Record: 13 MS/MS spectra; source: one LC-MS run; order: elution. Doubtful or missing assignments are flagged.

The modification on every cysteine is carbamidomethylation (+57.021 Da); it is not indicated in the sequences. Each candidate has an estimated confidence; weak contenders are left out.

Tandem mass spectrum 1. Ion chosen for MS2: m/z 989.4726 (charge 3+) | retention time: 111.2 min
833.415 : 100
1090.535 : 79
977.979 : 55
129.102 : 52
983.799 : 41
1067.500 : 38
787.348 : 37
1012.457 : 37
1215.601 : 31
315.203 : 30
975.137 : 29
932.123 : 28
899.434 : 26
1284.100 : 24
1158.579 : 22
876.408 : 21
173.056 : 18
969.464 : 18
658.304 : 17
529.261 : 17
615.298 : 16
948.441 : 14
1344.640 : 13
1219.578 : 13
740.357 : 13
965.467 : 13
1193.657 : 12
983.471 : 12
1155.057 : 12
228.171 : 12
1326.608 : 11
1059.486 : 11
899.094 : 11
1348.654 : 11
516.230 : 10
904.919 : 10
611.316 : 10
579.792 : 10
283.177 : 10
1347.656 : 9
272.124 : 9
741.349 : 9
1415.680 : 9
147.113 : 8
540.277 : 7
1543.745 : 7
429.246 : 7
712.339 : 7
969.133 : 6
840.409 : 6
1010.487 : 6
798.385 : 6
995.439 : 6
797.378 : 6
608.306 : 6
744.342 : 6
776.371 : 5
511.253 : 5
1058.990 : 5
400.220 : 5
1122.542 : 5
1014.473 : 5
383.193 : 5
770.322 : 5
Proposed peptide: [Carbamyl]-EVKEEEPGAPGKEGAAEGPLDPSGYNPAK, very strong, 99%
Modified residues: carbamylation on the N-terminus; Protein match: DNA ligase 1 (LIG1, P18858); Position in protein: 242-270; Species: Homo sapiens
Interpreted peaks: 833.415 is y8, 1090.535 is y23(2+), 977.979 is y20(2+), 129.102 is y1-H2O, 983.799 is p-NH3(3+), 1067.500 is b21(2+), 787.348 is b6, 1012.457 is b9, 1215.601 is y12, 315.203 is y3, 932.123 is y28(3+), 899.434 is y27(3+) M+1, 1284.100 is y26(2+), 1158.579 is y11, 876.408 is b17(2+), 173.056 is b1, 969.464 is y20-NH3(2+), 658.304 is b5, 529.261 is b4, 948.441 is y9, 1344.640 is y13, 1219.578 is y25(2+), 983.471 is p-H2O(3+), 1155.057 is y24(2+), 228.171 is internal VK, 1326.608 is b26(2+), 1059.486 is b21-NH3(2+) M+1, 899.094 is y27(3+), 516.230 is internal KEEE, 904.919 is b18(2+), 579.792 is y11(2+), 283.177 is internal PGK, 272.124 is b2, 1415.680 is y14, 147.113 is y1, 540.277 is internal PGKEGA, 1543.745 is y16, 429.246 is y4, 712.339 is b13(2+), 995.439 is b9-NH3, 608.306 is y12(2+), 776.371 is b15(2+), 511.253 is b4-H2O, 1058.990 is b21-NH3(2+), 400.220 is b3, 383.193 is b3-NH3, 770.322 is b6-NH3

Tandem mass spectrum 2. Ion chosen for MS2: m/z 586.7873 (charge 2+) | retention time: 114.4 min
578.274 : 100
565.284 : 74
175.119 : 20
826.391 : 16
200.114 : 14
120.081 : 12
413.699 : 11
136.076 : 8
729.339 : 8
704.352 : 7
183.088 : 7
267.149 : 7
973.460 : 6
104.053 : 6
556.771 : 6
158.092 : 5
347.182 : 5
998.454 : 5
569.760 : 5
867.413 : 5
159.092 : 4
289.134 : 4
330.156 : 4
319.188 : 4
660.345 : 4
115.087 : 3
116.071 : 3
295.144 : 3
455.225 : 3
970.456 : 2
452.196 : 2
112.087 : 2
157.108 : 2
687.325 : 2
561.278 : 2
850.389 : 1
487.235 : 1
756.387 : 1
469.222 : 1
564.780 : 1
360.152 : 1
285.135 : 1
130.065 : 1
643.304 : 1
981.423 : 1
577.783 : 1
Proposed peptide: [Carbamyl]-RFPPYYMR, very strong, 99%
Modified residues: carbamylation on the N-terminus; Protein match: Y-box-binding protein 1 (YBX1, P67809); Position in protein: 192-199; Species: Homo sapiens
Interpreted peaks: 578.274 is p-NH3(2+), 175.119 is y1, 826.391 is y6, 200.114 is b1, 120.081 is imm(F), 413.699 is y6(2+), 136.076 is imm(Y), 729.339 is y5, 704.352 is b5, 973.460 is y7, 104.053 is imm(M), 158.092 is y1-NH3, 347.182 is b2, 998.454 is b7, 867.413 is b6, 289.134 is y2-NH3, 330.156 is b2-NH3, 319.188 is a2, 970.456 is a7, 452.196 is y3-NH3, 112.087 is imm(R-NH3), 157.108 is y1-H2O, 687.325 is b5-NH3, 850.389 is b6-NH3, 487.235 is y7(2+), 469.222 is y3, 981.423 is b7-NH3, 577.783 is p-H2O(2+)

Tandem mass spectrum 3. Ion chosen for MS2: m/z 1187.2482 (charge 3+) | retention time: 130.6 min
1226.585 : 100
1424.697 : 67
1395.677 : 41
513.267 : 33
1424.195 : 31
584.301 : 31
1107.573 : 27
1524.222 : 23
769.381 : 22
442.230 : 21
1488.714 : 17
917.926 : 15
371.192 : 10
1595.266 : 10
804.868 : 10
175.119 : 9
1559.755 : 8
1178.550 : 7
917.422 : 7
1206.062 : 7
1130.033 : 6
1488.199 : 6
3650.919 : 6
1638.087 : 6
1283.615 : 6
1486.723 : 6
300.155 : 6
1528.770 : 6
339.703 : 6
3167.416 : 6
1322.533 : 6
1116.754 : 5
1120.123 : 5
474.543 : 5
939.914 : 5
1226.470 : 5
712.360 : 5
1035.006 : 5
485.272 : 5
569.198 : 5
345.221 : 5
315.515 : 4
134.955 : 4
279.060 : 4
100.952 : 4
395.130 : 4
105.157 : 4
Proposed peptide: DLAAAAAQGPQLPPPQAQPQ[Deamidated]PSGTGGGVSGQDRYDR, weak, 45%; alternatively DLAAAAAQGPQLPPPQ[Deamidated]AQPQPSGTGGGVSGQDRYDR, very weak, 20%; alternatively DLAAAAAQGPQLPPPQAQ[Deamidated]PQPSGTGGGVSGQDRYDR, very weak, 20%
Protein match: Interferon regulatory factor 2-binding protein 1 (IRF2BP1, Q8IU81); Position in protein: 79-114; Species: Homo sapiens
Interpreted peaks, taking the likeliest candidate: 1424.697 is y28(2+), 513.267 is b6, 584.301 is b7, 1107.573 is b12, 1524.222 is y30(2+), 769.381 is b9, 442.230 is b5, 1488.714 is y29(2+), 917.926 is y18(2+), 371.192 is b4, 1595.266 is y32(2+), 804.868 is y16(2+), 175.119 is y1, 1559.755 is y31(2+), 1178.550 is y23(2+), 1130.033 is y22(2+), 1283.615 is y25(2+), 300.155 is b3, 712.360 is b8, 485.272 is a6

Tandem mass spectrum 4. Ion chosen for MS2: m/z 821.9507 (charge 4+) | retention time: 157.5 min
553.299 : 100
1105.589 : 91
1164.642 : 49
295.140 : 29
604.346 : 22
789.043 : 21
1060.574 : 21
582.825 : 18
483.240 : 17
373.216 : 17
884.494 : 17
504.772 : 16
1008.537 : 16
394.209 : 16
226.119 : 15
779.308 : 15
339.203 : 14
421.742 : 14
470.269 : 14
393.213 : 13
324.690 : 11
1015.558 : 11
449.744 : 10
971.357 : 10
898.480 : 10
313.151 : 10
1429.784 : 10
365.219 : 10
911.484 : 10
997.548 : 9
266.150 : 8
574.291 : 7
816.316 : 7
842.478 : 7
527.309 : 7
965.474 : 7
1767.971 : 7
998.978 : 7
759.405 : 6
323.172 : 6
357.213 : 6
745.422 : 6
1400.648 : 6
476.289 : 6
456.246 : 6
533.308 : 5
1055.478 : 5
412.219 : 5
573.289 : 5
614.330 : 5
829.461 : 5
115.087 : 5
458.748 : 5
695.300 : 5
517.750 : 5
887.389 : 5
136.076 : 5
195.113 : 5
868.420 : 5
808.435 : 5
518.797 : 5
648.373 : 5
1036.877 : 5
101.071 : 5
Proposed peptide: KDLPPPPPPPQPPAPIQPQSVPPPIQPEAEK as its M+1 isotope, strong, 90%
Modified residues: none; Protein match: Protein PRRC2C (PRRC2C, Q9Y520); Position in protein: 1056-1086; Species: Homo sapiens
Interpreted peaks: 553.299 is y10(2+), 1105.589 is y10, 1164.642 is b11, 295.140 is internal PQS-H2O, 604.346 is internal PPAPIQ, 1060.574 is y20(2+), 582.825 is b11(2+), 373.216 is b7(2+), 884.494 is b17(2+), 504.772 is y9(2+), 1008.537 is y9, 394.209 is internal QPPA, 226.119 is b2-H2O, 339.203 is b3-H2O, 421.742 is b8(2+), 470.269 is b9(2+), 324.690 is b6(2+), 313.151 is internal PQS, 1429.784 is b14, 911.484 is y8, 266.150 is internal PPA, 574.291 is y5 M+1, 842.478 is b8, 1767.971 is b17, 323.172 is internal PPQ, 357.213 is b3, 745.422 is b7, 476.289 is internal PPAPI, 456.246 is y8(2+), 533.308 is b5-H2O, 412.219 is internal PQSV, 573.289 is y5, 614.330 is internal PPPPPQ, 195.113 is internal PP, 518.797 is b10(2+), 648.373 is b6, 101.071 is imm(Q)

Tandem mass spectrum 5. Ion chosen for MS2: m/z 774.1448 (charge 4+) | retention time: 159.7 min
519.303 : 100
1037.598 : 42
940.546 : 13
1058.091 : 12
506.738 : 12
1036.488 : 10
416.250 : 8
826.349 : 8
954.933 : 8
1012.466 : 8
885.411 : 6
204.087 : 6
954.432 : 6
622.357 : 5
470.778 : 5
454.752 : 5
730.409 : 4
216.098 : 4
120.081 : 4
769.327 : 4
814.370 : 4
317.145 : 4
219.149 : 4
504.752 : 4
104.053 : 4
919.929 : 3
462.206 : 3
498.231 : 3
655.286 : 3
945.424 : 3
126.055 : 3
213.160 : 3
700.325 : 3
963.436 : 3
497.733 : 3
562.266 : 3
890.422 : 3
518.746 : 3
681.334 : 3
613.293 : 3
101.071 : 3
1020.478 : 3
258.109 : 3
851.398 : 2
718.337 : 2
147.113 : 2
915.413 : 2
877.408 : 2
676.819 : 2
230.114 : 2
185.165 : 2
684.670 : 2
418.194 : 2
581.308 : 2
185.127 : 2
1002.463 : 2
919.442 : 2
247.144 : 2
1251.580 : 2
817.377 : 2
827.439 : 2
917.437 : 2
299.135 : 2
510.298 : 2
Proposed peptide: DSAHLMNGPISQTTSQTSSIPPLSQVPATK, strong, 90%
Modified residues: none; Protein match: La-related protein 4B (LARP4B, Q92615); Position in protein: 23-52; Species: Homo sapiens
Interpreted peaks: 519.303 is y10(2+), 1037.598 is y10, 940.546 is y9, 1036.488 is b10, 416.250 is y4, 826.349 is b8, 885.411 is b17(2+), 622.357 is internal PPLSQV, 470.778 is y9(2+), 730.409 is y7, 216.098 is internal SQ, 769.327 is b7, 317.145 is internal SQT, 104.053 is imm(M), 919.929 is b18-H2O(2+), 462.206 is b9(2+), 655.286 is b6, 963.436 is b19-H2O(2+), 562.266 is b11(2+), 518.746 is b10(2+), 101.071 is imm(Q), 1020.478 is b20-NH3(2+), 718.337 is b14-H2O(2+), 147.113 is y1, 676.819 is b13(2+), 230.114 is internal QT, 418.194 is internal SQTT, 1251.580 is b12, 299.135 is internal SQT-H2O, 510.298 is y10-H2O(2+)

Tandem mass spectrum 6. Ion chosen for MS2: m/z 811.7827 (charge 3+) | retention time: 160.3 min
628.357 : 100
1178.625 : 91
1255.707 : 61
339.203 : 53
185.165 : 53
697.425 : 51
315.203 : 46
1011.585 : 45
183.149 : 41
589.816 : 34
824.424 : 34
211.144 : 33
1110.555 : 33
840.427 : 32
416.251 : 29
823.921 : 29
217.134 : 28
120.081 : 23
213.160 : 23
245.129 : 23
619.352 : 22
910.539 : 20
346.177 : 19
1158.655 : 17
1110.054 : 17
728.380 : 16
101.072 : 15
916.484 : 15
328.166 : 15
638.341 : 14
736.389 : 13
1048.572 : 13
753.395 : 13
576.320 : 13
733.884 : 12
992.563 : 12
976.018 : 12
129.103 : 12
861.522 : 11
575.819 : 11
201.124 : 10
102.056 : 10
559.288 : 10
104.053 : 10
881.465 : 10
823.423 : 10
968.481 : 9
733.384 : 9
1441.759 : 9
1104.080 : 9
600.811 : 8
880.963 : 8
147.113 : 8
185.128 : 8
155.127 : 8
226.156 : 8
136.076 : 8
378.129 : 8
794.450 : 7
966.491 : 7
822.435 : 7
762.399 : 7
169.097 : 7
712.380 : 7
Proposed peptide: PIQPKPTVMGEPFTVNPALTPAK, very strong, 99%
Modified residues: none; Protein match: Zinc finger protein 609 (ZNF609, O15014); Position in protein: 703-725; Species: Homo sapiens
Interpreted peaks: 628.357 is y12(2+), 1178.625 is b11, 1255.707 is y12, 339.203 is b3, 697.425 is y7, 315.203 is y3, 1011.585 is y10, 183.149 is a2, 589.816 is b11(2+), 211.144 is b2, 416.251 is y4, 217.134 is internal PF-CO, 120.081 is imm(F), 245.129 is internal PF, 619.352 is y12-H2O(2+), 910.539 is y9, 346.177 is internal PFT, 1158.655 is y11, 101.072 is imm(Q), 328.166 is internal PFT-H2O, 638.341 is b12(2+), 753.395 is b14-H2O(2+), 992.563 is b9, 129.103 is y1-H2O, 861.522 is b8, 201.124 is y2-NH3, 102.056 is imm(E), 559.288 is internal PFTVN, 104.053 is imm(M), 1441.759 is y14, 147.113 is y1, 185.128 is internal AL, 226.156 is internal PK, 762.399 is b14(2+), 169.097 is internal PA, 712.380 is y14-H2O(2+)

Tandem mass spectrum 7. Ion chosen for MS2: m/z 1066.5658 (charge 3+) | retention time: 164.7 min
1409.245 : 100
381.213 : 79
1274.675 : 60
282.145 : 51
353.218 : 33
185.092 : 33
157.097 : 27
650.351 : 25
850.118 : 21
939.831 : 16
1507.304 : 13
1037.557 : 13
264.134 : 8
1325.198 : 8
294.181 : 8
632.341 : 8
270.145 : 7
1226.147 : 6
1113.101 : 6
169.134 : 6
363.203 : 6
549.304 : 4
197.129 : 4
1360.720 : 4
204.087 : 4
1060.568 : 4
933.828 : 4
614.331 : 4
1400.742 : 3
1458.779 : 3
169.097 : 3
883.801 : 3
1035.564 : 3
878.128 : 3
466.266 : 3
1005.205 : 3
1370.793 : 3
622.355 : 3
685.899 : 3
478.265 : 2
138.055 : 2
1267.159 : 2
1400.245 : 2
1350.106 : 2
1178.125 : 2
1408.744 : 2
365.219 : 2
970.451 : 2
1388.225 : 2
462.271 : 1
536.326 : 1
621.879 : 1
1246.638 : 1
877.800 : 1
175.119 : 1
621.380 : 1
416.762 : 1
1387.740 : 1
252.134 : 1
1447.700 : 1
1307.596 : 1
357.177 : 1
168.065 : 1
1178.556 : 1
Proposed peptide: SPPVPATPPEPLPTTTEDEGLPAAPPIPPRR, strong, 90%
Modified residues: none; Protein match: Arf-GAP with Rho-GAP domain, ANK repeat and PH domain-containing protein 1 (ARAP1, Q96P48); Position in protein: 91-121; Species: Homo sapiens
Interpreted peaks: 1409.245 is y27(2+), 381.213 is b4, 1274.675 is y24(2+), 282.145 is b3, 353.218 is a4, 185.092 is b2, 157.097 is a2, 650.351 is b7, 1507.304 is y29(2+), 1037.557 is y30(3+), 264.134 is b3-H2O, 1325.198 is y25(2+), 294.181 is internal PPV, 632.341 is b7-H2O, 270.145 is internal PAT, 1226.147 is y23(2+), 1113.101 is y21(2+), 169.134 is internal PV-CO, 363.203 is b4-H2O, 549.304 is b6, 197.129 is internal PV, 1360.720 is y26(2+), 1060.568 is p-H2O(3+), 1400.742 is y27-NH3(2+), 1458.779 is y28(2+), 169.097 is internal PA, 466.266 is internal PVPAT, 1005.205 is y29(3+), 1370.793 is y13, 622.355 is a7, 685.899 is y13(2+), 478.265 is b5, 1400.245 is y27-H2O(2+), 365.219 is internal PVPA, 462.271 is internal PPVPA, 536.326 is y10(2+), 621.879 is y12(2+) M+1, 175.119 is y1, 621.380 is y12(2+), 416.762 is y7(2+), 252.134 is internal PAT-H2O

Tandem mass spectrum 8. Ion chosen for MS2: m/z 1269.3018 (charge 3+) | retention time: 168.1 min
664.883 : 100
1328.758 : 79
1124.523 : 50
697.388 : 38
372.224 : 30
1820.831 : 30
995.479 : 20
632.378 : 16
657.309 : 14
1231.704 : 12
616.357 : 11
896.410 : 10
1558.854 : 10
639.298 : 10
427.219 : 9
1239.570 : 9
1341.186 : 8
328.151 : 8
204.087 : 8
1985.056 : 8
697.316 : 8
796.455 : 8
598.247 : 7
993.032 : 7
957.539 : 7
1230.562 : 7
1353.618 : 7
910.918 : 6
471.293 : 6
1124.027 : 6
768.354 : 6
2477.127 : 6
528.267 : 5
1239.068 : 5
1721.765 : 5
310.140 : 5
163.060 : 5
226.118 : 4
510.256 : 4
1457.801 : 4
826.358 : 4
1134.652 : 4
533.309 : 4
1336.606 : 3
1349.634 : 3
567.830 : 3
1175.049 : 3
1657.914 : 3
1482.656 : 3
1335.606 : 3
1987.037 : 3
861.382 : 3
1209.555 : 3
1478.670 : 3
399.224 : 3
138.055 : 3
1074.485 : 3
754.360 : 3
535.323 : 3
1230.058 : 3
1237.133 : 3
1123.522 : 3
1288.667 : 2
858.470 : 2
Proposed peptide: SHSLDDLQVEPGAEQDVPTEVTEPPPQIVPEVPQK as its M+1 isotope, strong, 90%
Modified residues: none; Protein match: SAM and SH3 domain-containing protein 1 (SASH1, O94885); Position in protein: 837-871; Species: Homo sapiens
Interpreted peaks: 664.883 is y12(2+), 1328.758 is y12, 1124.523 is b10, 697.388 is y6, 372.224 is y3, 1820.831 is b17, 995.479 is b9, 632.378 is internal PPPQIV, 657.309 is internal PTEVTE, 1231.704 is y11, 616.357 is y11(2+), 896.410 is b8, 1558.854 is y14, 427.219 is internal VPTE, 1239.570 is b23(2+) M+1, 1341.186 is y25(2+), 328.151 is internal PTE, 1985.056 is y18, 796.455 is y7, 598.247 is internal PGAEQD, 993.032 is y18(2+), 1230.562 is b23-NH3(2+), 910.918 is b17(2+), 471.293 is y4, 1124.027 is b21(2+), 768.354 is b7, 2477.127 is b23, 528.267 is internal PTEVT, 1239.068 is b23(2+), 1721.765 is b16, 310.140 is internal PTE-H2O, 226.118 is internal PQ, 1457.801 is y13, 1134.652 is y10, 533.309 is internal PPPQI, 1349.634 is b13, 567.830 is y10(2+), 1657.914 is y15, 861.382 is b16(2+), 1478.670 is b14, 1074.485 is b20(2+), 535.323 is internal PPQIV, 1230.058 is b23-H2O(2+)

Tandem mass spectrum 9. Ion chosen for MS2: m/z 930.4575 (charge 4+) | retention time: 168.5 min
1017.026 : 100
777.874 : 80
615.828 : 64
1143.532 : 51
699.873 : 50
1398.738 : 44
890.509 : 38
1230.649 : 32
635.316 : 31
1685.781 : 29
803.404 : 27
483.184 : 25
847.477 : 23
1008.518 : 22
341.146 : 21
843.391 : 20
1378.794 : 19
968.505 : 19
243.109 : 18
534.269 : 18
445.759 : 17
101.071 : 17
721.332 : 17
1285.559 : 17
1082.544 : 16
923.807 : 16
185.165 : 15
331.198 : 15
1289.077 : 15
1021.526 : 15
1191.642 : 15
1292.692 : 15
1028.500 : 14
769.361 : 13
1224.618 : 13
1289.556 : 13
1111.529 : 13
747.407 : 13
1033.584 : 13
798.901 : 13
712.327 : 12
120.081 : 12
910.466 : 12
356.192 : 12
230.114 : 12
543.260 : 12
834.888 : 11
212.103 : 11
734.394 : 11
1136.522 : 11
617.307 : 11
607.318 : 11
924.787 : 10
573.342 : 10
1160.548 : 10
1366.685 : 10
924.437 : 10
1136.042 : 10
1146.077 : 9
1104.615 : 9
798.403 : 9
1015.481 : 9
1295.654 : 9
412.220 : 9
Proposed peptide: GTAAENKENLDPSNLMPPPNQTPAPDQPFALSTVR as its M+1 isotope, strong, 90%
Modified residues: none; Protein match: Holocytochrome c-type synthase (HCCS, P53701); Position in protein: 70-104; Species: Homo sapiens
Interpreted peaks: 1017.026 is y19(2+), 777.874 is b15(2+), 615.828 is y11(2+), 1143.532 is b11, 699.873 is y13(2+), 1398.738 is y13, 890.509 is y8, 1230.649 is y11, 635.316 is internal PPPNQT, 1685.781 is b16, 1008.518 is y19-NH3(2+), 341.146 is internal PDQ, 843.391 is b16(2+), 968.505 is y18(2+), 243.109 is internal NQ, 534.269 is internal PPPNQ, 445.759 is y8(2+), 101.071 is imm(Q), 721.332 is b14(2+), 1082.544 is y20(2+), 1028.500 is b10, 769.361 is b15-NH3(2+), 712.327 is b14-H2O(2+), 120.081 is imm(F), 230.114 is b3, 543.260 is internal PSNLM, 834.888 is b16-NH3(2+), 212.103 is b3-H2O, 607.318 is y11-NH3(2+), 1160.548 is b22(2+), 412.220 is internal PSNL

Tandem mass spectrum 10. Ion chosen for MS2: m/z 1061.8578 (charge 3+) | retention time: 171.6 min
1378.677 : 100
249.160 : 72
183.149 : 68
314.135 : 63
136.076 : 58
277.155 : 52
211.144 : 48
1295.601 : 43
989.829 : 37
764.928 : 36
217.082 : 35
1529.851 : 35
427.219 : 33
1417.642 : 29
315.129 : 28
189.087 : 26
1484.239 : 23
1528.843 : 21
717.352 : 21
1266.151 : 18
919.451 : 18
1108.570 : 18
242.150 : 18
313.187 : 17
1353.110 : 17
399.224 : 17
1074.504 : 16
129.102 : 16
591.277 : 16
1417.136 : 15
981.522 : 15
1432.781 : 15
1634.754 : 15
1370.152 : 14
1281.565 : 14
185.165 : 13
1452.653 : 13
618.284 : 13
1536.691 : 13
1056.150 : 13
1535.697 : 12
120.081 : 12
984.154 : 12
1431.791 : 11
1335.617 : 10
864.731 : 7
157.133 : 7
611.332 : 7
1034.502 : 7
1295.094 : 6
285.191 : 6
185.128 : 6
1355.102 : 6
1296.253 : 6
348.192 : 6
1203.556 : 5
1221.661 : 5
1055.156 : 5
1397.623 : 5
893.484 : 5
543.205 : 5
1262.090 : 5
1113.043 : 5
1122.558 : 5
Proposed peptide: SEPIPESNDGPVKVVVAENFDEIVNNENK as its M+1 isotope, strong, 90%
Modified residues: none; Protein match: Protein disulfide-isomerase A3 (PDIA3, P30101); Position in protein: 367-395; Species: Homo sapiens
Interpreted peaks: 1378.677 is y25(2+), 314.135 is b3, 217.082 is b2, 427.219 is b4, 315.129 is internal AEN, 189.087 is a2, 717.352 is y6, 399.224 is a4, 1074.504 is y9, 129.102 is y1-H2O, 1634.754 is y14, 1370.152 is y25-NH3(2+), 618.284 is y5, 1536.691 is y13 M+1, 1535.697 is y13, 120.081 is imm(F), 1335.617 is y11, 1203.556 is y10-H2O, 543.205 is internal PESND

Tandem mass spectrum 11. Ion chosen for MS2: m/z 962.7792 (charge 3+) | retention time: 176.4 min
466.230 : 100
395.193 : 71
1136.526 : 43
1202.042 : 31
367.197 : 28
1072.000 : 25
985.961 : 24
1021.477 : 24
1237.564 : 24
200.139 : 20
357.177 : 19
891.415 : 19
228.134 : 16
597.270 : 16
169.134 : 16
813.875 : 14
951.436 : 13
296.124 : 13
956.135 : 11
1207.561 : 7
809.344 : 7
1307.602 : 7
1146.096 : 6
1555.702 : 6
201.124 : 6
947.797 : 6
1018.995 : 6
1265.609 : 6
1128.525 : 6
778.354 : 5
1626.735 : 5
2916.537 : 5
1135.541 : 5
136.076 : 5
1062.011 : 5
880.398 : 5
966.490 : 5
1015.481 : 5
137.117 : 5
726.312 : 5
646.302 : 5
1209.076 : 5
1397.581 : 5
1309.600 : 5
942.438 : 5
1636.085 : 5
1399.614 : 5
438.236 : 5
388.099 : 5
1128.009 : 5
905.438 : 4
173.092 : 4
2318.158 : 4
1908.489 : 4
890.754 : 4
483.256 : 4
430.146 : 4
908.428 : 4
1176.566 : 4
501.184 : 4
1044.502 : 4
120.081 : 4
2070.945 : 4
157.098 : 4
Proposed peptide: Q[Deamidated]SPVAMETASTGVAGVSSAMDHTFSTTSK, weak, 55%; alternatively QSPVAMETASTGVAGVSSAMDHTFSTTSK as its M+1 isotope, very weak, 35%
Protein match: Reticulon-1 (RTN1, Q16799); Position in protein: 70-98; Species: Homo sapiens
Interpreted peaks, taking the likeliest candidate: 466.230 is b5-H2O, 395.193 is b4-H2O, 1136.526 is y23(2+), 1202.042 is y24(2+), 1072.000 is y22(2+), 985.961 is y20(2+), 1021.477 is y21(2+), 1237.564 is y25(2+), 891.415 is y8-NH3, 228.134 is internal GVA, 597.270 is b6-H2O, 813.875 is y16(2+), 296.124 is b3-H2O, 1555.702 is y15, 778.354 is y15(2+), 1626.735 is y16, 726.312 is b7-H2O, 942.438 is y19(2+), 1399.614 is y13, 1128.009 is y23-NH3(2+), 173.092 is internal TA, 890.754 is y27(3+), 120.081 is imm(F), 157.098 is internal GV

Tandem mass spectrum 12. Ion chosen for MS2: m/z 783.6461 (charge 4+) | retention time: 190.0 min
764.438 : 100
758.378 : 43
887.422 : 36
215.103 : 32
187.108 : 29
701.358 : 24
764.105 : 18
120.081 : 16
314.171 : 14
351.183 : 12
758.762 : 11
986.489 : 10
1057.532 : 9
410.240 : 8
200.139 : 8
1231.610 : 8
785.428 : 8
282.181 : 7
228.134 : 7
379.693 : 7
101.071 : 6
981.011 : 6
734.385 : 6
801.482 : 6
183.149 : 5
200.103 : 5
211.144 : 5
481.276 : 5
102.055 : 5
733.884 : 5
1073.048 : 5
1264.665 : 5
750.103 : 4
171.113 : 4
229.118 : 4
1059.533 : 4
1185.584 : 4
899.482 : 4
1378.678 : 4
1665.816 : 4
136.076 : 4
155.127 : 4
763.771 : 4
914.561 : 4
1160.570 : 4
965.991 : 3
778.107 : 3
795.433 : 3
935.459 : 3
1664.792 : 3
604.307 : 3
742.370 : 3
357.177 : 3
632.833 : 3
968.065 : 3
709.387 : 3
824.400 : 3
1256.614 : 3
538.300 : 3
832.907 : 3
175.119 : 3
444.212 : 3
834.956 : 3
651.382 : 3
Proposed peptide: DVVFNYLHATAFQGTPLAQAVEGPSENVR as its M+1 isotope, strong, 90%
Modified residues: none; Protein match: Cytochrome b-c1 complex subunit 1, mitochondrial (UQCRC1, P31930); Position in protein: 181-209; Species: Homo sapiens
Interpreted peaks: 758.378 is y7, 887.422 is y8, 215.103 is b2, 187.108 is a2, 701.358 is y6, 120.081 is imm(F), 314.171 is b3, 351.183 is y6(2+), 986.489 is y9, 1057.532 is y10, 410.240 is internal PLAQ, 1231.610 is b11, 282.181 is internal PLA, 379.693 is y7(2+), 101.071 is imm(Q), 734.385 is y14(2+) M+1, 183.149 is internal PL-CO, 200.103 is internal AQ, 211.144 is internal PL, 481.276 is internal PLAQA, 102.055 is imm(E), 733.884 is y14(2+), 1073.048 is b20(2+), 171.113 is internal AV, 229.118 is internal VE, 1059.533 is b9, 1185.584 is y11, 1378.678 is b12, 136.076 is imm(Y), 1160.570 is b10, 1664.792 is b15, 604.307 is y5, 357.177 is internal AVEG, 824.400 is b15-NH3(2+), 1256.614 is y12, 832.907 is b15(2+), 175.119 is y1, 444.212 is y8(2+)

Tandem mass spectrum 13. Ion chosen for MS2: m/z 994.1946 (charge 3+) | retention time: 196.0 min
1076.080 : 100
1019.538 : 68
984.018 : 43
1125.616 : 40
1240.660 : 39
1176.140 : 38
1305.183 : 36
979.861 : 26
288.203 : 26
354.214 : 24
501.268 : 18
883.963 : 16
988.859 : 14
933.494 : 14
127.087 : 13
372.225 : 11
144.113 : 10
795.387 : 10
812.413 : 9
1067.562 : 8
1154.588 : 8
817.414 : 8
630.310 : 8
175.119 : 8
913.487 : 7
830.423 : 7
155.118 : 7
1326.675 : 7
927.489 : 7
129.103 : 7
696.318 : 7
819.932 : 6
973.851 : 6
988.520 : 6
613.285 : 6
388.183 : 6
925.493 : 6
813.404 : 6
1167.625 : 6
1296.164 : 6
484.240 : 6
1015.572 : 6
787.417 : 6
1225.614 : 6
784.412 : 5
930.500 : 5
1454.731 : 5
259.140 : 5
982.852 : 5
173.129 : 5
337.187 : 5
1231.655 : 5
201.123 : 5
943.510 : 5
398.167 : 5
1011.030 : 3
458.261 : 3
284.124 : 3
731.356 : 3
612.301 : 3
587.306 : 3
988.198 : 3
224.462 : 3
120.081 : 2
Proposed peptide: [Carbamyl]-LSKEETVLATVQALQTASHLSQQADLR, strong, 85%; alternatively LSK[Carbamyl]EETVLATVQALQTASHLSQQADLR, very weak, 10%
Modified residues: carbamylation on the N-terminus; Protein match: Dolichyl-diphosphooligosaccharide--protein glycosyltransferase subunit 2 (RPN2, P04844); Position in protein: 152-178; Species: Homo sapiens
Interpreted peaks, taking the likeliest candidate: 1076.080 is y20(2+), 1019.538 is y19(2+), 984.018 is y18(2+), 1125.616 is y21(2+), 1240.660 is y23(2+), 1176.140 is y22(2+), 1305.183 is y24(2+), 288.203 is y2, 354.214 is b3-H2O, 501.268 is b4, 883.963 is y16(2+), 988.859 is p-NH3(3+) M+1, 933.494 is y17(2+), 372.225 is b3, 812.413 is b7-H2O, 1067.562 is y9, 1154.588 is y10, 817.414 is y7, 630.310 is b5, 175.119 is y1, 830.423 is b7, 1326.675 is y12, 129.103 is a1, 819.932 is y15(2+), 988.520 is p-NH3(3+), 613.285 is b5-NH3, 388.183 is internal QTAS, 925.493 is b8-H2O, 813.404 is b7-NH3, 1167.625 is y22-NH3(2+), 1296.164 is y24-H2O(2+), 484.240 is b4-NH3, 784.412 is y14(2+), 930.500 is y8, 1454.731 is y13, 173.129 is internal TV-CO, 1231.655 is y23-H2O(2+), 201.123 is internal TV, 943.510 is b8, 1011.030 is y19-NH3(2+), 731.356 is b6, 612.301 is b5-H2O, 988.198 is p-H2O(3+)

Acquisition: The sample originates from Homo sapiens. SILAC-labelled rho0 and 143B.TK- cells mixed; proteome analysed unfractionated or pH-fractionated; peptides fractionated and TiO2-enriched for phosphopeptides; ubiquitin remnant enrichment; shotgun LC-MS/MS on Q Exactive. The digest was prepared with trypsin. Dissociation method: HCD.